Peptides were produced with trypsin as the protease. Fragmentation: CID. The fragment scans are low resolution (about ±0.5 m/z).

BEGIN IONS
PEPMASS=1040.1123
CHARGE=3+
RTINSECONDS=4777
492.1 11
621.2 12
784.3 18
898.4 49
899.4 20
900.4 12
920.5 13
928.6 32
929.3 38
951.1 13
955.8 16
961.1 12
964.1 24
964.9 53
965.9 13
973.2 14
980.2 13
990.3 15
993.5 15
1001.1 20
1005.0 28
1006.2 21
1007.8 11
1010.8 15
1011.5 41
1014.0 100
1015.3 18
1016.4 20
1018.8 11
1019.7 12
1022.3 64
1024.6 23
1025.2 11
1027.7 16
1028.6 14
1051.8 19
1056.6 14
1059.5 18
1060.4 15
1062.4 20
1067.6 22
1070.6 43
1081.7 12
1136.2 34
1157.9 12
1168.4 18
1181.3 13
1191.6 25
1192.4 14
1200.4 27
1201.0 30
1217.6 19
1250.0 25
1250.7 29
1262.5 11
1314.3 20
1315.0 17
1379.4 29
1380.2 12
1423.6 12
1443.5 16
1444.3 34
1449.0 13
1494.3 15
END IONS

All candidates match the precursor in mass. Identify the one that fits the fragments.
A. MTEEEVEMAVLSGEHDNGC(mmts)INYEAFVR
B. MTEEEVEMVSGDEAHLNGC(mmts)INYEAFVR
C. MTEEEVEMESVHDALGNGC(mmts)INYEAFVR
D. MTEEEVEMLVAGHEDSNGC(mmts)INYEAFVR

Pick D, MTEEEVEMLVAGHEDSNGC(mmts)INYEAFVR. Matching b and y ions: 19 for A, 18 for B, 18 for C and 23 for D.

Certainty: very high, 99%
Ion assignments:
621.2: y(5)+
784.3: y(6)+
898.4: y(7)+
1011.5: y(8)+
1217.6: y(10)+
929.3: y(16)++
964.9: y(17)++
1014.0: y(18)++
1070.6: y(19)++
1136.2: y(20)++
1315.0: y(23)++
1379.4: y(24)++
1443.5: y(25)++
1494.3: y(26)++
1191.6: b(10)+
1262.5: b(11)+
980.2: b(18)++
1168.4: b(21)++
993.5: y(8)-H2O+
1200.4: y(21)++ or y(10)-NH3+
899.4: y(7)+ 13C